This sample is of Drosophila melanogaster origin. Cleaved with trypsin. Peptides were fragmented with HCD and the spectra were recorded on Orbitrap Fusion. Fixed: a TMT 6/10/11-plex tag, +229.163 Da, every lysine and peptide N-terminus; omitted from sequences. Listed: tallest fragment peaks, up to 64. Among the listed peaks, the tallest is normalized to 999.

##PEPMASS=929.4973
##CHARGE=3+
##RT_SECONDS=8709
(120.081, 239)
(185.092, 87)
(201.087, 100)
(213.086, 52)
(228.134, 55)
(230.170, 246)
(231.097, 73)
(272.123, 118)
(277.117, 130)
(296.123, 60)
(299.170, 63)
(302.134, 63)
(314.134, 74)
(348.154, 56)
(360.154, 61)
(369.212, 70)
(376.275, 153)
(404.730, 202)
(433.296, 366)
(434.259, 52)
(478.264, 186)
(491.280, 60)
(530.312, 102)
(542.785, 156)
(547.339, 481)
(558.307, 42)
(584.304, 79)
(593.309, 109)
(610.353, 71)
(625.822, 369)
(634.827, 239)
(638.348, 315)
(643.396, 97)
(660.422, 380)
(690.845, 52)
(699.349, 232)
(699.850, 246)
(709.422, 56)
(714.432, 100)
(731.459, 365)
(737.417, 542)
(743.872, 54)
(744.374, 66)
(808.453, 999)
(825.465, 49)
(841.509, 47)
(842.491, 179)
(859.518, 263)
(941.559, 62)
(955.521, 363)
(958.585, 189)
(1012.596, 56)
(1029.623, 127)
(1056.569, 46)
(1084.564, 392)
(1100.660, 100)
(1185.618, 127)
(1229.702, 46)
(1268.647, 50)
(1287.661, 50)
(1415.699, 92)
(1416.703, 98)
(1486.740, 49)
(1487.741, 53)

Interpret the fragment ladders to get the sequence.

The neutral mass of the precursor (m/z 929.4973, 3+) is 2785.470 Da.

We read the y series from the C-terminus, starting from water plus a proton (19.018):
y1 376.275: +357.257 = K(+229.16)
y2 433.296: +57.021 = G
y3 547.339: +114.043 = N
y4 660.422: +113.083 = L/I
y5 731.459: +71.037 = A
y6 859.518: +128.059 = Q
y7 958.585: +99.067 = V
y8 1029.623: +71.038 = A
y9 1100.660: +71.037 = A
y10 1229.702: +129.042 = E
Interval from the last y ion to the full peptide (MH+): 1556.78 = a stretch of undetermined residues

b ladder (N-terminus first), start = proton (1.007):
b2 434.259: +433.252 = a gap (could be F + G, after taking off the terminal +229.16, in either order)
b3 491.280: +57.021 = G
b4 638.348: +147.068 = F
b5 737.417: +99.069 = V
b6 808.453: +71.036 = A
b7 955.521: +147.068 = F
b8 1084.564: +129.043 = E
b9 1185.618: +101.054 = T
b11 1415.699: +230.081 = a gap (could be E + T, in either order)
b12 1486.740: +71.041 = A

Given the precursor mass, the b ion at 1486.740 and the y ion at 1229.702 break bonds that are 71.04 apart: A

Reading, N- to C-terminus: {433.252}GFVAFET{230.081}AAEAAVQALNGK (unresolved stretches are given as masses). L stands for leucine or isoleucine, which have the same mass.

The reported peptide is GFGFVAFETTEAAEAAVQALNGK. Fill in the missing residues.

433.252 Da is [TMT6plex]-GF, whose residues add up to 433.253.
230.081 Da is TE, whose residues add up to 230.090.
Its calculated mass is 2785.469 Da, and the precursor gives 2785.470.

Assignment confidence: 99%
Peak annotations: y1 (376.275), y2 (433.296), y3 (547.339), y4 (660.422), y5 (731.459), y6 (859.518), y7 (958.585), y8 (1029.623), y9 (1100.660), y10 (1229.702), b2 (434.259), b3 (491.280), b4 (638.348), b5 (737.417), b6 (808.453), b7 (955.521), b8 (1084.564), b9 (1185.618), b11 (1415.699), b12 (1486.740), y3-NH3 (530.312), y4-NH3 (643.396), y5-NH3 (714.432), y6-NH3 (842.491), y7-NH3 (941.559), y8-NH3 (1012.596), b10-H2O (1268.647), a4 (610.353), a5 (709.422), a8 (1056.569), internal EA (201.087), internal ET-H2O (213.086), internal VQ (228.134), internal ET (231.097), internal EAA (272.123), internal FE (277.117), internal AVQ (299.170), internal TEA (302.134), internal AFE (348.154), imm F (120.081), intact tag (230.170), b11 isotope (1416.703), b12 isotope (1487.741)